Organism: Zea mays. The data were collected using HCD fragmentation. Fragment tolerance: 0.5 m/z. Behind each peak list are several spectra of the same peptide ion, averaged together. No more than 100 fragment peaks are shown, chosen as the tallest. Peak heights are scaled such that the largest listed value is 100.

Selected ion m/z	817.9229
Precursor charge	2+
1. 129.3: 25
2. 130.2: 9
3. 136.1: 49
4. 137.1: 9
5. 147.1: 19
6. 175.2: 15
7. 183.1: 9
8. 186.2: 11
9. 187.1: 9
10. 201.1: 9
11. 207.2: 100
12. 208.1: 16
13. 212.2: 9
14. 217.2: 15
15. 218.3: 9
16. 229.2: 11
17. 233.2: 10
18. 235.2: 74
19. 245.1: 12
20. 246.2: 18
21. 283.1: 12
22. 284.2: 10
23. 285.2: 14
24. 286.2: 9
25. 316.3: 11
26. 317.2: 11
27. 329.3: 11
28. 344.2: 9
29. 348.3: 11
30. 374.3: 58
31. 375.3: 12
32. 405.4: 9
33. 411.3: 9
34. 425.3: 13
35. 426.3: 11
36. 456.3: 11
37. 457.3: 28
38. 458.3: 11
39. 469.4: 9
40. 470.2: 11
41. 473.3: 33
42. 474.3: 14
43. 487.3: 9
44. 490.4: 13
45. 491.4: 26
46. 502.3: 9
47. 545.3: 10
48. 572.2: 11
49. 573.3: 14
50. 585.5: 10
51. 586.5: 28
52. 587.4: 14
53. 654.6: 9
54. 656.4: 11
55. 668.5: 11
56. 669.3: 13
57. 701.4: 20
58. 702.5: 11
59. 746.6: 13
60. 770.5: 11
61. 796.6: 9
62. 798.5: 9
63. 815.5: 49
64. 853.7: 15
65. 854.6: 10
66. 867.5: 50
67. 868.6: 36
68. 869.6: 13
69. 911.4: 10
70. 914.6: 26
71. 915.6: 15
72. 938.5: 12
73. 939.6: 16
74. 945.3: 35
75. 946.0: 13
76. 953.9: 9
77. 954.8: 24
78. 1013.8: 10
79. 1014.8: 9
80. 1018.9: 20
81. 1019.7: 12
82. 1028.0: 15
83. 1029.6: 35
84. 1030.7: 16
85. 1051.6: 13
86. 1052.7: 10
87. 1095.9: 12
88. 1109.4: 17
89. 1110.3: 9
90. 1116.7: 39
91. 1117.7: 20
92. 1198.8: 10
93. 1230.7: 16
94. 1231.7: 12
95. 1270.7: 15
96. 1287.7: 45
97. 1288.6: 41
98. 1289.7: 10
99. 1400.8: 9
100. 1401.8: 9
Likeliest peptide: SFLGNSDVNDLVGGLK (prob. 0.99)
Modified residues: none
Molecular formula: C71H115N19O25
Share of listed intensity explained: 46%
Order not shown by the fragments: S1-F2, G14-L15
Peaks accounted for: 147.1 = y1, 207.2 = a2, 217.2 = b2-H2O, 235.2 = b2, 317.2 = y3, 348.3 = b3, 374.3 = y4, 375.3 = y4 M+1, 405.4 = b4, 473.3 = y5, 474.3 = y5 M+1, 491.4 = a5, 502.3 = b5-NH3, 586.5 = y6, 587.4 = y6 M+1, 701.4 = y7, 702.5 = y7 M+1, 798.5 = y8-NH3, 815.5 = y8, 914.6 = y9, 915.6 = y9 M+1, 1029.6 = y10, 1030.7 = y10 M+1, 1116.7 = y11, 1117.7 = y11 M+1, 1230.7 = y12, 1231.7 = y12 M+1, 1287.7 = y13, 1288.6 = y13 M+1, 1400.8 = y14, 1401.8 = y14 M+1